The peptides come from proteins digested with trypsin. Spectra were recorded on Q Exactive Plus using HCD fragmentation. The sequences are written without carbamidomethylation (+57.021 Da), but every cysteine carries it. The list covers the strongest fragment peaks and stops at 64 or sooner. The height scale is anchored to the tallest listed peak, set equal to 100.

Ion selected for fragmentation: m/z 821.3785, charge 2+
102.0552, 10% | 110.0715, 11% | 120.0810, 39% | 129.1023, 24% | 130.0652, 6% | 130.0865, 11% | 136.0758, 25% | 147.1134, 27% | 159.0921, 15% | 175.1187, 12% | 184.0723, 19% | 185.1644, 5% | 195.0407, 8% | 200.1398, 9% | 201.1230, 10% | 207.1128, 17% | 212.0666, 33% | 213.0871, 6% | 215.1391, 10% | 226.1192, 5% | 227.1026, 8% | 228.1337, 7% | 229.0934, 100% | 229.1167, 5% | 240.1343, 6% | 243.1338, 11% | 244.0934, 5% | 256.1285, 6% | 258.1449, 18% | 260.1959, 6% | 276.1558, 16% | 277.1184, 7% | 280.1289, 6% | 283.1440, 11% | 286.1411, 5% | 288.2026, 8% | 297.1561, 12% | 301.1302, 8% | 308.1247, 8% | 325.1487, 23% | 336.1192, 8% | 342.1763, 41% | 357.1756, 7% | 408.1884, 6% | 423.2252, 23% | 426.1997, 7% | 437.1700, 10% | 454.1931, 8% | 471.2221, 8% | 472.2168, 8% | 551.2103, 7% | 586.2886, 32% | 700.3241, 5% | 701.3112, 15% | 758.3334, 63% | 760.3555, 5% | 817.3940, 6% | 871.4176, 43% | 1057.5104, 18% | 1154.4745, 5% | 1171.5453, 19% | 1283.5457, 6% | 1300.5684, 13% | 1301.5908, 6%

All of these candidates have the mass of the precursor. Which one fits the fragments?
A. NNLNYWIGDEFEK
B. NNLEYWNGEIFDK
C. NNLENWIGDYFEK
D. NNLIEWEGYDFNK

The answer is C.

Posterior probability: 0.99
Ion assignments:
102.0552 imm(E)
120.0810 imm(F)
129.1023 y1-18
130.0865 y1-17
136.0758 imm(Y)
147.1134 y1
159.0921 imm(W)
200.1398 int. NL-28
212.0666 b2-17
215.1391 int. LE-28
228.1337 int. NL
229.0934 b2
243.1338 int. LE
244.0934 int. EN
258.1449 y2-18
276.1558 y2
277.1184 int. FE
286.1411 int. IGD
301.1302 int. NW
325.1487 b3-17
336.1192 int. GDY
342.1763 b3
357.1756 int. NLE
423.2252 y3
454.1931 b4-17
471.2221 b4
472.2168 int. WIGD
586.2886 y4
701.3112 y5
758.3334 y6
871.4176 y7
1057.5104 y8
1171.5453 y9
1283.5457 y10-17
1300.5684 y10